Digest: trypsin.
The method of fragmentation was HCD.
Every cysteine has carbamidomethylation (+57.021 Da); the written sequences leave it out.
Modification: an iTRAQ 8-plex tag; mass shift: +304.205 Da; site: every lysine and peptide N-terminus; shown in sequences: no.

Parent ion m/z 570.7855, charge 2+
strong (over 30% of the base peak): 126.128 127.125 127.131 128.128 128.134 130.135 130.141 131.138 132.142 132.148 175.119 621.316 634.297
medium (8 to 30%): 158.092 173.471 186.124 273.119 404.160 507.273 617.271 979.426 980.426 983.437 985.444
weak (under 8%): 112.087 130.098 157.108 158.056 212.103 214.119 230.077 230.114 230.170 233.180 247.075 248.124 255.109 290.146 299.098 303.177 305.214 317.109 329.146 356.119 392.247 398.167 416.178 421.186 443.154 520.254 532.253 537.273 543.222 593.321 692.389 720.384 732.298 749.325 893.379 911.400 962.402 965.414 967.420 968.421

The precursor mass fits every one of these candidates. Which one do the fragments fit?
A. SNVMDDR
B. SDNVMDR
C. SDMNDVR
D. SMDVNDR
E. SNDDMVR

B.

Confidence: 99%
Explained peaks:
m/z 112.087: R-NH3 immonium
m/z 157.108: y1-H2O
m/z 158.092: y1-NH3
m/z 175.119: y1
m/z 273.119: y2-NH3
m/z 290.146: y2
m/z 305.214: cleaved tag
m/z 329.146: int. DNV
m/z 392.247: b1
m/z 404.160: y3-NH3
m/z 421.186: y3
m/z 507.273: b2
m/z 520.254: y4
m/z 593.321: a3
m/z 617.271: y5-NH3
m/z 621.316: b3
m/z 634.297: y5
m/z 692.389: a4
m/z 720.384: b4
m/z 732.298: y6-NH3
m/z 749.325: y6